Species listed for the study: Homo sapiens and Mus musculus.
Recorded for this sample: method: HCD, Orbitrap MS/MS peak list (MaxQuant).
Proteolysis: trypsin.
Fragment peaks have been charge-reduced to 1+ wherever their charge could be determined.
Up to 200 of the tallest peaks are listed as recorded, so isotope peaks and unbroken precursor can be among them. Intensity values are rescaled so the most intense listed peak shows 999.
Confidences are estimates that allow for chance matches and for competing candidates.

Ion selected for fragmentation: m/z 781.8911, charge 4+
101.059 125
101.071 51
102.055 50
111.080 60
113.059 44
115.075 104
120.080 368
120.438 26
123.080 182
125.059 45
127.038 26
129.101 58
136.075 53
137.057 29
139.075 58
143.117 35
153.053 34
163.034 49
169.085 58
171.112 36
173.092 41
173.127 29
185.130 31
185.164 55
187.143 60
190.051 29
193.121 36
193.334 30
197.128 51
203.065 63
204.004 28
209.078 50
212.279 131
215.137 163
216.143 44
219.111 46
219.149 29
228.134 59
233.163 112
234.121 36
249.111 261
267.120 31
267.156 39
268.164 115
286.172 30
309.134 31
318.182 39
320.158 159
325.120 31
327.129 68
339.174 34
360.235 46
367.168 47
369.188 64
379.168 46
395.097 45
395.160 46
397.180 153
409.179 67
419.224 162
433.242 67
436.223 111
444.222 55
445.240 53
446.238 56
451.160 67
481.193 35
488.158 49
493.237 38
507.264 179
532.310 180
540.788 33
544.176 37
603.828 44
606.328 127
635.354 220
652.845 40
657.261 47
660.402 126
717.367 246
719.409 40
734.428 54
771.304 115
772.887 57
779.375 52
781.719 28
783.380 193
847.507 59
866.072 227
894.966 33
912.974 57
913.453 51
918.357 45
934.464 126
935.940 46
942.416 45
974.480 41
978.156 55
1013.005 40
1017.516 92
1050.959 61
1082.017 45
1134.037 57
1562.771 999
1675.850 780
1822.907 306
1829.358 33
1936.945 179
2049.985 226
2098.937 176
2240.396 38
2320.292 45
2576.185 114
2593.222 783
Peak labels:
  360.24 y3
  635.35 y6
  318.18 y6²⁺
  734.43 y7
  847.51 y8
  652.85 y12²⁺
  717.37 y13²⁺
  1675.85 y15
  1822.91 y16
  1936.95 y17
  1134.04 y20²⁺
  2593.22 y23
  215.14 b2
  286.17 b3
  433.24 b4
  532.31 b5
  1562.77 b14
  129.10 y1-H2O
  772.89 y14-H2O²⁺
  2576.19 y23-NH3
  197.13 b2-H2O
  268.16 b3-H2O
  187.14 a2
  143.12 int(VA-CO)
  171.11 int(VA)
  173.09 int(TA)
  219.11 int(AF)
  228.13 int(LN)
  320.16 int(TAF)
  327.13 int(PND)
  419.22 int(TAFV)
  488.16 int(EEND)
  544.18 int(PNDGC[Carbamidomethyl])
  657.26 int(PNDGC[Carbamidomethyl]L)
  102.06 immonium E
  120.08 immonium F
  216.14 b2 M+1
Best match: ITAFVPNDGC[Carbamidomethyl]LNFIEENDEVLVAGFGRK
Certainty: good, 90%
PTMs: carbamidomethylation on C10; Calculated mass: 3123.5335 Da; Bond coverage: 15 of 27; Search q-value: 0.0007; From protein: Small ribosomal subunit protein uS12 (RPS23, P62266); Protein positions: 81-108; Protein's organism: Homo sapiens